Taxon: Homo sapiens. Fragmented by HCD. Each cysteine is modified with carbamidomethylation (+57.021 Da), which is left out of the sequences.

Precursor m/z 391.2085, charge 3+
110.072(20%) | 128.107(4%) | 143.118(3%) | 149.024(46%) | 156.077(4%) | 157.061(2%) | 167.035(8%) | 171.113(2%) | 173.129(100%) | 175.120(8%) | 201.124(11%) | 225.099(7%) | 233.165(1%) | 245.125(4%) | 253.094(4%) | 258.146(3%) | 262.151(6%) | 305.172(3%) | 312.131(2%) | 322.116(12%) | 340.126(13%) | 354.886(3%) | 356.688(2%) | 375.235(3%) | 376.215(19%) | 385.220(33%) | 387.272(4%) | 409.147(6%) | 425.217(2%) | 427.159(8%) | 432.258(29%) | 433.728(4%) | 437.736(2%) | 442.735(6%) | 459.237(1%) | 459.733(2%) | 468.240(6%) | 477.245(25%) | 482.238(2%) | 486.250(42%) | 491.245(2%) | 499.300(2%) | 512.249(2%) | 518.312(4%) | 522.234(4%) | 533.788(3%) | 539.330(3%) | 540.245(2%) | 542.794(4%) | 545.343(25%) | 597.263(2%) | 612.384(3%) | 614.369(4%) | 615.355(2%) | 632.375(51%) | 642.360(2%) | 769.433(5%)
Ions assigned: 110.07 -> imm(H), 143.12 -> LG-CO internal, 171.11 -> LG internal, 173.13 -> a2, 175.12 -> y1, 201.12 -> b2, 225.10 -> HS internal, 245.13 -> y2-NH3, 253.09 -> DH internal, 258.15 -> SLG internal, 262.15 -> y2, 322.12 -> SDH-H2O internal, 340.13 -> SDH internal, 375.24 -> y3, 376.22 -> y7-H2O++, 385.22 -> y7++, 427.16 -> SDHS internal, 432.26 -> y4, 433.73 -> y8-H2O++, 442.74 -> y8++, 477.25 -> y9-H2O++, 486.25 -> y9++, 512.25 -> a5, 522.23 -> b5-H2O, 533.79 -> y10-H2O++, 540.25 -> b5, 542.79 -> y10++, 545.34 -> y5, 614.37 -> y6-H2O, 632.38 -> y6, 769.43 -> y7
Leading candidate: SLSDHSLGISR
Confidence in the match: high, 99%
Theoretical neutral mass: 1170.5993 Da
Matched intensity: 79%
Neutral mass: 1170.604 Da
Residues whose order the peaks leave open: none